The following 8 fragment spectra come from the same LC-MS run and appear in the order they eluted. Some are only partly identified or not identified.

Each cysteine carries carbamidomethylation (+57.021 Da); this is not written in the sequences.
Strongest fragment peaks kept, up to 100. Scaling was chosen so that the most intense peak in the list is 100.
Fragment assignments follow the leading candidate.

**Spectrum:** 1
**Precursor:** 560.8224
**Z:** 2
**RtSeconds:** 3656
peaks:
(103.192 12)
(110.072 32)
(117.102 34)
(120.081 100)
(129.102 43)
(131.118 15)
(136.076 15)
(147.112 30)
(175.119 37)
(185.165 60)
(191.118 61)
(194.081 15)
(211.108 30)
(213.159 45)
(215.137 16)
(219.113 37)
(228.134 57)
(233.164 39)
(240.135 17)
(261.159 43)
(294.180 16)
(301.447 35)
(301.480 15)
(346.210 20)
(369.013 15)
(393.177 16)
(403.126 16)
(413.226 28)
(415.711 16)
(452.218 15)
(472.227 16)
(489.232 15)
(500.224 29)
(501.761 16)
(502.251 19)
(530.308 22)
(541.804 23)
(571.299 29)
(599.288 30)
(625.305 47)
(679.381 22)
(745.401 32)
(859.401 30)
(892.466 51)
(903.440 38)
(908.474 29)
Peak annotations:
* 147.112 = y1 +K
* 346.210 = y3 +AQ
* 679.381 = y6 +YAV
* 908.474 = y9 +ASA
* 213.159 = b2 +LV
* 129.102 = y1-H2O
* 185.165 = a2
* 136.076 = Imm-Y
Peptide matches:
1. LVASAYAVAQK | 0.45
2. something else | 0.55

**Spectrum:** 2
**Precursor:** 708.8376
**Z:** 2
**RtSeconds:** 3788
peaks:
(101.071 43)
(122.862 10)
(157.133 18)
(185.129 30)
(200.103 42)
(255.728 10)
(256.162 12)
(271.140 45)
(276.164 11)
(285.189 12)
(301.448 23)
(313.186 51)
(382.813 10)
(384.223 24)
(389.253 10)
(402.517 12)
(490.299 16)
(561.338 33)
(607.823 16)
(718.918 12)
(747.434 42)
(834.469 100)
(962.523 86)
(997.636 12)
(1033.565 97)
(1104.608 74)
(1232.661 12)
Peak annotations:
* 276.164 = y2 +TR
* 490.299 = y4 +LT
* 185.129 = b2 +LA
* 157.133 = a2
Peptide matches:
1. LAEHCVCGLTTR | 0.45
2. something else | 0.55

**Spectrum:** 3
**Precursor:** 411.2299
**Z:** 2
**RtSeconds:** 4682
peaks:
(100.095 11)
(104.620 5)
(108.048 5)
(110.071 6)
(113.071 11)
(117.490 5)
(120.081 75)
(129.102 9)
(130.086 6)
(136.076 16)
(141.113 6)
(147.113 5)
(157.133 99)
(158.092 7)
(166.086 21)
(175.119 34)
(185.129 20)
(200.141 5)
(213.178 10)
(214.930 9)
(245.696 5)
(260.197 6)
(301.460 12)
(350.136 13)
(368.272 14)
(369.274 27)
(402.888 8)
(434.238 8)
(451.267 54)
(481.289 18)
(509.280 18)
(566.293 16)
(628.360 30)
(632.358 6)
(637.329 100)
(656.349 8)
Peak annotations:
* 175.119 = y1 +R
* 451.267 = y3 +YL
* 566.293 = y4 +D
* 637.329 = y5 +A
* 185.129 = b2 +AI
* 158.092 = y1-NH3
* 434.238 = y3-NH3
* 157.133 = a2
* 350.136 = int. ADY
* 136.076 = Imm-Y
Peptide matches:
1. AIADYLR | 0.40
2. ALADYIR | 0.40
3. something else | 0.20
Mass alone cannot separate the I and L versions.

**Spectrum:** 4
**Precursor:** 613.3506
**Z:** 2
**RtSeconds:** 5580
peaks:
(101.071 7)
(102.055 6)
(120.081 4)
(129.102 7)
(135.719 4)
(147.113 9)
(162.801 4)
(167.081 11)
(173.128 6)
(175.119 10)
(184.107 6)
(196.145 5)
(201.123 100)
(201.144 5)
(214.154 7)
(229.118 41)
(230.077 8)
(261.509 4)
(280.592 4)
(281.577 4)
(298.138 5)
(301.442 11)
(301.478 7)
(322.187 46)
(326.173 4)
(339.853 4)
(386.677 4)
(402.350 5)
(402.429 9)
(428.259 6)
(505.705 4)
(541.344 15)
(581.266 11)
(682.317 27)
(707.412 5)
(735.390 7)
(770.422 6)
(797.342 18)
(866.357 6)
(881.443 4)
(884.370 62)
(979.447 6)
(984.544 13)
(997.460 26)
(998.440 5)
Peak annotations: no assignments
Peptide matches: no confident match

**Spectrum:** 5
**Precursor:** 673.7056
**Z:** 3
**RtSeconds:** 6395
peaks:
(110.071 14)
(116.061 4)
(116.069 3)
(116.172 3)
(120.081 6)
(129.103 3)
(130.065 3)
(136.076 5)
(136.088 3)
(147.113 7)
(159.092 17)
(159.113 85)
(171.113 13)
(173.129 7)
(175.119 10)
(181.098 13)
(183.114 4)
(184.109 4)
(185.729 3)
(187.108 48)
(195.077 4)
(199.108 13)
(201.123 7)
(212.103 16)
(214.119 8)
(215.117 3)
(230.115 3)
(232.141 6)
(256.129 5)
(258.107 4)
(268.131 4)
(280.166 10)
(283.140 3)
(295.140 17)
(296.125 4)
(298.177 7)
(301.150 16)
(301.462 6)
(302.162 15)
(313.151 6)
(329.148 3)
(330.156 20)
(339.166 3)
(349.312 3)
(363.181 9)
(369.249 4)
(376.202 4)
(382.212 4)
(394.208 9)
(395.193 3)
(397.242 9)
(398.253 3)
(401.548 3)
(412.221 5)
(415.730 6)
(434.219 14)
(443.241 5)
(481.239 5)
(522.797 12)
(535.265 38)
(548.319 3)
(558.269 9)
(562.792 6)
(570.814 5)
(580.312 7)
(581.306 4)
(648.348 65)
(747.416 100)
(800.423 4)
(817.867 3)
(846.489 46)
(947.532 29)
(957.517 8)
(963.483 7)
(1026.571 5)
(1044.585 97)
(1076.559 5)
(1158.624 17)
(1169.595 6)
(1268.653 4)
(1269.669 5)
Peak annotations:
* 175.119 = y1 +R
* 800.423 = y7
* 963.483 = y8 +Y
* 1076.559 = y9 +I
* 199.108 = b2 +TP
* 256.129 = b3 +G
* 313.151 = b4 +G
* 580.312 = b7 +AVP
* 415.730 = b9(2+) +LH
* 181.098 = b2-H2O
* 295.140 = b4-H2O
* 171.113 = a2
* 110.071 = Imm-H
* 136.076 = Imm-Y
Peptide matches:
1. TPGGAVPLHLIYPSVENVR | 0.55
2. TPGGVAPLHLIYPSVENVR | 0.10
3. something else | 0.35
The order of two neighbouring residues is in doubt.

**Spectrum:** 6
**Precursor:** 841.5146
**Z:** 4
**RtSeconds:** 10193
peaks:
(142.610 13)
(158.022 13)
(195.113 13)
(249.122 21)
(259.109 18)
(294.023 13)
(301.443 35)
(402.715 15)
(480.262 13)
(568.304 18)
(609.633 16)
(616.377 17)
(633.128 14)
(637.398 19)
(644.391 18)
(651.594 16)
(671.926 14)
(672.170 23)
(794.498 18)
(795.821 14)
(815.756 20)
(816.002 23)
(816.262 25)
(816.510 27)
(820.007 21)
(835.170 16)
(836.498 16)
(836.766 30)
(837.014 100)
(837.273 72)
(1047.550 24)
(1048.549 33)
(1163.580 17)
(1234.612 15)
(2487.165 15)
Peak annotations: no assignments
Peptide matches: none found

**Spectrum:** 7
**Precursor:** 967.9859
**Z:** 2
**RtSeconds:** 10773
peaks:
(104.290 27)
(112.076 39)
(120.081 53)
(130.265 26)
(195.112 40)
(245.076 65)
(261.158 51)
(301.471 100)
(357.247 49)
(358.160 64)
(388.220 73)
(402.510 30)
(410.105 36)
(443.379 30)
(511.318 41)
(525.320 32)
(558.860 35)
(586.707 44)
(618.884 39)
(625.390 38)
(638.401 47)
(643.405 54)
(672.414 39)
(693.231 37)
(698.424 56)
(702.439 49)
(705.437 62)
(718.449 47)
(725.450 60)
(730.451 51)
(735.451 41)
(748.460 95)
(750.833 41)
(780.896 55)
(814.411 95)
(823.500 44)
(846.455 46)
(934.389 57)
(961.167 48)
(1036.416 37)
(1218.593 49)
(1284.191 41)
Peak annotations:
* 357.247 = y3 +PLK
* 814.411 = y7
* 1218.593 = y10 +FWA
* 245.076 = b2 +ED
* 358.160 = b3 +L
* 780.896 = y13-NH3(2+)
* 120.081 = Imm-F
Peptide matches:
1. EDLVFIFWAPECAPLK | 0.35
2. something else | 0.65

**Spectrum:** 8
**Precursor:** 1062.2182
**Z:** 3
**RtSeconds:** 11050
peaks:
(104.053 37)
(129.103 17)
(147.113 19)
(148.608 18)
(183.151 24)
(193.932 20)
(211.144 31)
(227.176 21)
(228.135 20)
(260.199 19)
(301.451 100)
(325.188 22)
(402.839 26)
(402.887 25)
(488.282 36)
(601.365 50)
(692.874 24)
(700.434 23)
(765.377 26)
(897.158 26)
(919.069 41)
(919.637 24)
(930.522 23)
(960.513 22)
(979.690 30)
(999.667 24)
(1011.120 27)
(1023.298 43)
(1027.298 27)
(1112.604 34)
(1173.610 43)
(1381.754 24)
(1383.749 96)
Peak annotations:
* 147.113 = y1 +K
* 260.199 = y2 +L
* 488.282 = y4 +NN
* 601.365 = y5 +I
* 700.434 = y6 +V
* 930.522 = y8 +ET
* 1173.610 = y10 +NE
* 1383.749 = y12 +PL
* 129.103 = y1-H2O
* 325.188 = int. PLN
* 104.053 = Imm-M
Peptide matches:
1. TSLLDNMIGVGDMVLLEPLNEETVINNLK | 0.90
Matched intensity: 37%; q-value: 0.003; Residues the ladder does not order: T1-E17, P18-L19, N20-E21, E22-T23

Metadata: The sample was prepared from Sus scrofa domesticus. The digesting enzyme was trypsin. Instrument = Q Exactive HF; fragmentation = HCD.